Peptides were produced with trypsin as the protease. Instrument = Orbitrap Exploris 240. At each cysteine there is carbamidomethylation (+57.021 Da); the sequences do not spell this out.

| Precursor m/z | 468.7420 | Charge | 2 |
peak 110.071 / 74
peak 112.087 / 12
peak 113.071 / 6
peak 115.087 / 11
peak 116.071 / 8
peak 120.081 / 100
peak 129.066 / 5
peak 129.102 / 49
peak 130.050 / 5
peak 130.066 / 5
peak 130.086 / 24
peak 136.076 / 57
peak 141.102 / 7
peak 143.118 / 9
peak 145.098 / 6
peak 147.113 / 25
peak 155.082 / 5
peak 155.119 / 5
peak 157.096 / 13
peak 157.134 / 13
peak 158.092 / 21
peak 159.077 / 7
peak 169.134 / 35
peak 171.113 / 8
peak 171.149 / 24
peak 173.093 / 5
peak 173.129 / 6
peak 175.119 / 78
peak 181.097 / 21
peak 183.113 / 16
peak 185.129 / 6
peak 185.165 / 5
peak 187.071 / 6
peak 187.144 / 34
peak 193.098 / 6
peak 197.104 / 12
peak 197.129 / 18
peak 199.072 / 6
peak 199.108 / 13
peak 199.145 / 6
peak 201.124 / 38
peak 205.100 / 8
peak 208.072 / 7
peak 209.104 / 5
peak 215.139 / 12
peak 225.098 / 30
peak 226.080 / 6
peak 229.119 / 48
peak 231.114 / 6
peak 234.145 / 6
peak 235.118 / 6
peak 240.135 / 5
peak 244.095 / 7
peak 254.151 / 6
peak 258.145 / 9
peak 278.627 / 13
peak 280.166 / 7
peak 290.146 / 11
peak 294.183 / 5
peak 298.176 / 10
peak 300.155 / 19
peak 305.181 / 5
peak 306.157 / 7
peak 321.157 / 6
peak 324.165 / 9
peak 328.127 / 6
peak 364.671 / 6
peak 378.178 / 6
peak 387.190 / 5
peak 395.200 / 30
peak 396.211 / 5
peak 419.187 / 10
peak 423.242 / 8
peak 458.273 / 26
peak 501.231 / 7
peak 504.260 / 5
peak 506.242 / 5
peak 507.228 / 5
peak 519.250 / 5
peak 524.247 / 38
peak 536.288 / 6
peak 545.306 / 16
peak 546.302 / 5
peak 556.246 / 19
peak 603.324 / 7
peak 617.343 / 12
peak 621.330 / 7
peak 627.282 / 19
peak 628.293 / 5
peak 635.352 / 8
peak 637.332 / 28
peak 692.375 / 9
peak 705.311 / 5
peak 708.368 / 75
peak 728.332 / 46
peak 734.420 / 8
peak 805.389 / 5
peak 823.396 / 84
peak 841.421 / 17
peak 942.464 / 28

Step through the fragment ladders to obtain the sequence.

The precursor has m/z 468.7420 and charge 2+, which gives a neutral mass of 935.469 Da.

y series (read from the C-terminus; start 19.018, water plus a proton):
y1 175.119: +156.101 = R
y3 395.200: +220.081 = a mass that would fit G + Y
y4 524.247: +129.047 = E
y5 637.332: +113.085 = L/I
y6 708.368: +71.036 = A
y7 823.396: +115.028 = D
Intact peptide (MH+) less the final y ion: 113.08 = L/I

The b series is read from the N-terminus and starts from a proton (1.007):
b2 229.119: +228.112 = a mass that would fit D + L/I, or E + V, or M + P
b3 300.155: +71.036 = A

What the steps support is LDALE[220.081 Da]R; they leave the rest open. Any L could be I.

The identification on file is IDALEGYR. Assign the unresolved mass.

GY accounts for the 220.081 gap (calc. 220.085).
The whole peptide comes to 935.471 Da, against 935.469 measured.

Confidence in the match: very strong
Assignments:
* 112.09 = imm(R-NH3)
* 136.08 = imm(Y)
* 158.09 = y1-NH3
* 175.12 = y1
* 201.12 = a2
* 229.12 = b2
* 300.16 = b3
* 321.16 = y2-NH3
* 378.18 = y3-NH3
* 395.20 = y3
* 524.25 = y4
* 637.33 = y5
* 708.37 = y6
* 805.39 = y7-H2O
* 823.40 = y7